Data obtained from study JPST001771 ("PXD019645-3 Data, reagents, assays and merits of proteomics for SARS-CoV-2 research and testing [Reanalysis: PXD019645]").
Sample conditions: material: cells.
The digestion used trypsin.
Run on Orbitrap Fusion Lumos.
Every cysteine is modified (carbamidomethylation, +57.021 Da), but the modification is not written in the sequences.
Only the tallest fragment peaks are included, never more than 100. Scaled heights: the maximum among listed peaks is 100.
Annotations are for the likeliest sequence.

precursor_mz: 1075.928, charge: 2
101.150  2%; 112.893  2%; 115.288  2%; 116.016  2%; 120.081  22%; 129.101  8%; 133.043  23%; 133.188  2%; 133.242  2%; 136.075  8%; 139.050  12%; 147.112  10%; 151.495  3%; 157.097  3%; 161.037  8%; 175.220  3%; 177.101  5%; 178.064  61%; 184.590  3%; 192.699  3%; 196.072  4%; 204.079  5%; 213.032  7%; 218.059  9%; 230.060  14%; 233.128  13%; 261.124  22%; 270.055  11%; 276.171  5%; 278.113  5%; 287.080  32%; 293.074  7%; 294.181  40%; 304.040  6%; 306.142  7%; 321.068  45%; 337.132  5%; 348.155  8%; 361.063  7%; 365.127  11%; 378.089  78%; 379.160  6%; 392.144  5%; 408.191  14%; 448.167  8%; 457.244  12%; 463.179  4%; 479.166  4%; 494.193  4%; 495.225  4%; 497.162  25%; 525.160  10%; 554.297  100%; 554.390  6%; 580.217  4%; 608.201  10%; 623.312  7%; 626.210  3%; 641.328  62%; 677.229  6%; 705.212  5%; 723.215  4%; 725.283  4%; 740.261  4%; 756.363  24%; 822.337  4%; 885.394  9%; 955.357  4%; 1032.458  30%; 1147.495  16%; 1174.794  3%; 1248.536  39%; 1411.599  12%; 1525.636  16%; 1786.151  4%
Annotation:
ion	m/z
y4	554.297
b3	378.089
y5	641.328
b2	321.068
y2	294.181
y10	1248.536
y8	1032.458
a4	497.162
y6	756.363
a1	133.043
internal PY	261.124
Imm-F	120.081
y9	1147.495
y12	1525.636
internal PYF	408.191
internal PY-CO	233.128
y3	457.244
y11	1411.599
internal CGF	365.127
b5-H2O	608.201
y1	147.112
b4	525.160
y7	885.394
internal CG	218.059
internal SPY	348.155
y1-H2O	129.101
Imm-Y	136.075
a2	293.074
y5-H2O	623.312
internal GFT	306.142
internal TNY	379.160
internal DFE	392.144
internal NY	278.113
y2-H2O	276.171
internal DSPY	463.179
internal SPYF	495.225
b6-NH3	723.215
b5	626.210
First choice: CCGFTNYTDFEDSPYFK [0.99]
Formula: C96H127N21O32S2
Share of listed intensity explained: 73%
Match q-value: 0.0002
Stretches of unproven order: none